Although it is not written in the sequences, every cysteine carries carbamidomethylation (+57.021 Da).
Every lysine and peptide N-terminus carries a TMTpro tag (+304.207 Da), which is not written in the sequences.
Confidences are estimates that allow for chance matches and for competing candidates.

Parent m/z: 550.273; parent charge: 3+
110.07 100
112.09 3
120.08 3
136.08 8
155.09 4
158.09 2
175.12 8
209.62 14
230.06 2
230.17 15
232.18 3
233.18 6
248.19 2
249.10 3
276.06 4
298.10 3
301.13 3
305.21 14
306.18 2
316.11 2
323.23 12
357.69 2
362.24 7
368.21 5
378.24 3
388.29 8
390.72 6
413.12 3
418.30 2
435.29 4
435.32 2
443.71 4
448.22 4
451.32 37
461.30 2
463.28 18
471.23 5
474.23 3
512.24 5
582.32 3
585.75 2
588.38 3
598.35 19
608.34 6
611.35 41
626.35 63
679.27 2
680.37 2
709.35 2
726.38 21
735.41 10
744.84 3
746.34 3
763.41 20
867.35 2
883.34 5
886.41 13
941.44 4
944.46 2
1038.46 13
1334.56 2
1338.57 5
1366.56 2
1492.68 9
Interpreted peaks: 451.32 y1 +K, 611.35 y2 +C, 306.18 y2++, 726.38 y3 +N[Deamidated], 886.41 y4 +C, 443.71 y4++, 512.24 y5++ +H, 362.24 b1 +G, 463.28 b2 +T, 626.35 b3 +Y, 763.41 b4 +H, 1038.46 b6 +CN[Deamidated], 709.35 y3-NH3, 608.34 b3-H2O, 435.29 a2, 598.35 a3, 735.41 a4, 276.06 int. CN[Deamidated], 298.10 int. HC, 301.13 int. YH, 413.12 int. HCN[Deamidated], 110.07 imm. H, 136.08 imm. Y, 305.21 cleaved tag
Potential peptides:
1. GTYHCN[Deamidated]CK	99%
Chemical formula: C57[13C]14H111N15[15N]4O21S2 | Theoretical neutral mass: 1647.7994 Da | Taxon: Python bivittatus | Precursor neutral mass: 1647.797 Da

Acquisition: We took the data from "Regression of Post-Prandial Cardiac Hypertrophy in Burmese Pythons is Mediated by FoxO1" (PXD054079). Taxonomy: Python bivittatus. Conditions of this sample: material: heart ventricle tissue; mixed: pooled feeding timepoints (TMT multiplex). Proteins were cut into peptides with trypsin. Instrument for these spectra: Q Exactive HF-X. The software merged each recognised isotope cluster into one peak at charge 1.